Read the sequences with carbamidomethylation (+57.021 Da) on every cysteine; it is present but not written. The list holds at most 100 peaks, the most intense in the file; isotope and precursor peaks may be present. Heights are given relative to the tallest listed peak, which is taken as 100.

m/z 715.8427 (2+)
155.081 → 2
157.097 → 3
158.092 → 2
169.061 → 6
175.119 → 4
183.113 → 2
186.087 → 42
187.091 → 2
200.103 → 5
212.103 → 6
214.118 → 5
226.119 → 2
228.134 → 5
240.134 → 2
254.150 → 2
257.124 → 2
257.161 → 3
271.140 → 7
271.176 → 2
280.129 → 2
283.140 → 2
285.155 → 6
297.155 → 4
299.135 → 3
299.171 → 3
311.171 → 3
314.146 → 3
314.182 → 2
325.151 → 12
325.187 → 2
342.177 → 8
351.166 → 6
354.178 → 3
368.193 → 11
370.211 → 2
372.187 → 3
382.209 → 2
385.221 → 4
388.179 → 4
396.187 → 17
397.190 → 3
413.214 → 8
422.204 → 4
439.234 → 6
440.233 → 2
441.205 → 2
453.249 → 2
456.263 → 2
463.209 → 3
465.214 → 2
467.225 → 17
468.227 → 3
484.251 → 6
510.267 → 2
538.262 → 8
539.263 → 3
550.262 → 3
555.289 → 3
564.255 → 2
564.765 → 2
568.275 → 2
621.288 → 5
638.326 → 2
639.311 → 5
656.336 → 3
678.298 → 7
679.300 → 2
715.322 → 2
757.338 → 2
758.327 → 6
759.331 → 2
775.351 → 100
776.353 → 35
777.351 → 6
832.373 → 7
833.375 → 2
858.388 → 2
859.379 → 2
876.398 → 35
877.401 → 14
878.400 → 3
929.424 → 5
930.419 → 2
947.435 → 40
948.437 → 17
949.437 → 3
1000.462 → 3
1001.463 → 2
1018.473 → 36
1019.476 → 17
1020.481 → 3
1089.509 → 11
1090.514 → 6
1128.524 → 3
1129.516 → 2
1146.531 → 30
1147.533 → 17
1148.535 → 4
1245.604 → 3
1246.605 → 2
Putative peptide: ANVGAAATPGGTGACR
Reliability: confident, 98%
Mods: only the fixed ones | Monoisotopic mass: 1429.6732 Da | Share of listed intensity explained: 86% | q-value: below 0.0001 | Source protein: Aromatic amino acid aminotransferase (tyrB, Q5LM44) | Position in protein: 90-105 | Organism: Ruegeria pomeroyi | Observed mass: 1429.671 Da | Order taken from the database: A1-N2, G13-C15
Identified fragments: y8 = 775.351; b2 = 186.087; y10 = 947.435; y11 = 1018.473; y8 isotope = 776.353; y9 = 876.398; y13 = 1146.531; y13 isotope = 1147.533; y11 isotope = 1019.476; y10 isotope = 948.437; b6-NH3 = 467.225; b5-NH3 = 396.187; y9 isotope = 877.401; b4-NH3 = 325.151; y12 = 1089.509; b4 = 342.177; b7-NH3 = 538.262; b5 = 413.214; internal NVG = 271.140; y7 = 678.298; b3 = 285.155; b2-NH3 = 169.061; b6 = 484.251; y8-NH3 = 758.327; y12 isotope = 1090.514; y8 2nd isotope = 777.351; internal PGG = 212.103; internal NV = 214.118; internal VGA = 228.134; y10-H2O = 929.424; b8-NH3 = 639.311; internal GAA = 200.103; y1 = 175.119; a5 = 385.221; y8++ = 388.179; y13 2nd isotope = 1148.535; internal VGAA = 299.171; b6-NH3 isotope = 468.227; y11-H2O = 1000.462; y11 2nd isotope = 1020.481; b7 = 555.289; y10 2nd isotope = 949.437; b5-NH3 isotope = 397.190; y13-H2O = 1128.524; y9 2nd isotope = 878.400; y4 = 463.209; a3 = 257.161; b7-NH3 isotope = 539.263; internal VG = 157.097; b8 = 656.336; y14 = 1245.604; a2 = 158.092; y7 isotope = 679.300; y10-H2O isotope = 930.419; b2 isotope = 187.091; y10-H2O++ = 465.214; internal PG = 155.081; y9-H2O = 858.388; y13-H2O++ = 564.765; y11-H2O isotope = 1001.463; y5 = 564.255; y8-H2O = 757.338; y14 isotope = 1246.605; y9-NH3 = 859.379; a4 = 314.182; b8-H2O = 638.326; y8-NH3 isotope = 759.331

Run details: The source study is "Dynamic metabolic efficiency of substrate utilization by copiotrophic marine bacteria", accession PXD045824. Species listed for the study: Alteromonas macleodii and Ruegeria pomeroyi DSS-3. Conditions of this sample: strain: DSS-3; material: cells; medium: acetate. enzyme=trypsin. MS instrument: Orbitrap Fusion.